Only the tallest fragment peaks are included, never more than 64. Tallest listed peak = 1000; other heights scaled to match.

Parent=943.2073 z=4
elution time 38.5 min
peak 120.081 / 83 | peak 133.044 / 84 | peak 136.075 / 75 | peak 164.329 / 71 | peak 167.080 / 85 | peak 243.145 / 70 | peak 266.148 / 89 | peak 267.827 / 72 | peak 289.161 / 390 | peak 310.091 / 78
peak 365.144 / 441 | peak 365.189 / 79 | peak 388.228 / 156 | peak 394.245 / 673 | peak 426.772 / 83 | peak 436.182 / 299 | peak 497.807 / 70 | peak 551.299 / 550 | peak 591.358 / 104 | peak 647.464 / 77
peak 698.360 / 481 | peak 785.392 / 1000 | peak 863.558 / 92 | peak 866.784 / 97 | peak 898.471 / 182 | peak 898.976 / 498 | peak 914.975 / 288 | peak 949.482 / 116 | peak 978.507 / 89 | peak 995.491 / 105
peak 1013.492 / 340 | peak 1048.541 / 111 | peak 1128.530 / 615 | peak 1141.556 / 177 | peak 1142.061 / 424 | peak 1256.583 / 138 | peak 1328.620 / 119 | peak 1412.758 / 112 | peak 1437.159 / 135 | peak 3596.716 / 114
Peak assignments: immonium F = 120.081 | immonium C(cam) = 133.044 | immonium Y = 136.075 | internal APP = 266.148 | y2 = 289.161 | b4-H2O = 365.144 | y3 = 388.228 | internal PPAK = 394.245 | b5-H2O = 436.182 | y4 = 551.299 | y5 = 698.360 | y6 = 785.392 | y7 = 898.471 | b18++ = 898.976 | y8-H2O = 995.491 | y8 = 1013.492 | b21++ = 1048.541 | y9 = 1128.530 | b23++ = 1141.556 | b23++ 13C = 1142.061 | b25-NH3++ = 1256.583
Likeliest peptide: (pyro)-QSPSAPPAKPPSTQRAVISPDGEC(cam)SIDDLSFYVNR
Posterior probability: 90%
Mods: cyclisation to pyroglutamate on the N-terminus and carbamidomethylation on C24 | Molecular formula: C163H253N45O56S | Neutral mass: 3768.800 Da | Order not shown by the fragments: Q1-I18, S19-D21, G22-E23, C24-I26, N34-R35

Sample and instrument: The sample derives from Homo sapiens. Sample conditions: material: ejaculated spermatozoa. Frag. method: HCD.